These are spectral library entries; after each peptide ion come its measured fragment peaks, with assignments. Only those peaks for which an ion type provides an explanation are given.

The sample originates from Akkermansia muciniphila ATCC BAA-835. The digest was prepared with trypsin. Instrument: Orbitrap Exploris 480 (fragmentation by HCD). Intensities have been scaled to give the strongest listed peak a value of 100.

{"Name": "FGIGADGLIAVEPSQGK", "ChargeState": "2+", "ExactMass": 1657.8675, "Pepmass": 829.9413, "mass": [120.081, 129.102, 147.113, 157.133, 185.128, 205.097, 299.171, 516.278, 627.308, 645.321, 744.388, 815.424, 928.509, 1098.617, 1213.649, 1341.701], "int": [20, 38, 12, 21, 16, 12, 15, 100, 22, 38, 26, 73, 57, 21, 27, 25], "label": ["Imm-F", "y1-18", "y1", "internal-IA-28", "internal-IA", "b2", "internal-GIGA", "y5", "y6-18", "y6", "y7", "y8", "y9", "y11", "y12", "y14"]}
Est. probability: 0.99

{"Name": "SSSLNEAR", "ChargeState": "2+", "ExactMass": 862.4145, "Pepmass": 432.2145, "mass": [102.055, 147.076, 157.061, 175.072, 175.119, 244.092, 246.156, 336.177, 375.197, 472.216, 489.241, 602.325, 671.351, 689.357, 776.390], "int": [12, 44, 11, 28, 17, 23, 29, 8, 22, 12, 94, 45, 5, 100, 8], "label": ["Imm-E", "a2", "b2-18", "b2", "y1", "b3-18", "y2", "y6-18^2", "y3", "y4-17", "y4", "y5", "y6-18", "y6", "y7"]}
Est. probability: 0.99